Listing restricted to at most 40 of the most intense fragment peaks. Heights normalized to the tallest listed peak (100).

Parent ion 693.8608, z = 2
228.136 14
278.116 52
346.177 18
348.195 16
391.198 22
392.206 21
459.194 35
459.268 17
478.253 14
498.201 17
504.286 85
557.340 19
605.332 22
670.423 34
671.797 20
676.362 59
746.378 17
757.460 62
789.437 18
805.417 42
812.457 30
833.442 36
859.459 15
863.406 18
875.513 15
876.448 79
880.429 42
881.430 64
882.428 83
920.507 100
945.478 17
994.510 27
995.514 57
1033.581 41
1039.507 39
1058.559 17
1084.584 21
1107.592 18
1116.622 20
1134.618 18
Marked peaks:
504.286	y4
605.332	y5
676.362	y6
805.417	y7
876.448	y8
1039.507	y9
348.195	b3
Shortlist: {"SLFYAEATPM(+15.99)LK": 0.80, "SLFYAEATP(+15.99)MLK": 0.15}
Measured neutral mass: 1385.707 Da

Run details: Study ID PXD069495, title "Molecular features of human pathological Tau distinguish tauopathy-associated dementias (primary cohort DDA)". organism=Homo sapiens. Sample details: material: cerebral cortex; clinical group: Alzheimer disease; extract: sarkosyl-insoluble fraction. The proteins had been digested by trypsin. MS used: timsTOF Pro.